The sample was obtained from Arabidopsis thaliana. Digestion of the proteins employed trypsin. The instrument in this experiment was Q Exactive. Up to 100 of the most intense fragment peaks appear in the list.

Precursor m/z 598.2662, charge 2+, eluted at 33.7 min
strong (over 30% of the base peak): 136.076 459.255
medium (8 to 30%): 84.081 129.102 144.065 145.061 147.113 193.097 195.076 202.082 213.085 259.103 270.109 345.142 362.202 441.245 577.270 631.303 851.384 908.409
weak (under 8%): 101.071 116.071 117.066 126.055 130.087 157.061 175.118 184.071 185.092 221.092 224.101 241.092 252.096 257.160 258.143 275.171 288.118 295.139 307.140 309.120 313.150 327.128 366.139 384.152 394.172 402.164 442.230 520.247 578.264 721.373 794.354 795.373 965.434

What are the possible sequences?
[+42.0106]-TSGGGYGDPSQK, 99%

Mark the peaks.
immonium K-NH3 (84.081); immonium Q (101.071); a1 (116.071); SG-CO internal (117.066); y1-H2O (129.102); y1-NH3 (130.087); immonium Y (136.076); b1 (144.065); SG internal (145.061); y1 (147.113); SGG-H2O internal (184.071); PS internal (185.092); GY-CO internal (193.097); SGG internal (202.082); b2-H2O (213.085); GY internal (221.092); y2-H2O (257.160); y2-NH3 (258.143); SGGG internal (259.103); b3-H2O (270.109); y2 (275.171); b3 (288.118); PSQ-H2O internal (295.139); PSQ internal (313.150); b4-H2O (327.128); b4 (345.142); y3 (362.202); b5-H2O (384.152); b5 (402.164); y4-H2O (441.245); y4-NH3 (442.230); y4 (459.255); y6 (631.303); y8 (851.384); y9 (908.409); y10 (965.434)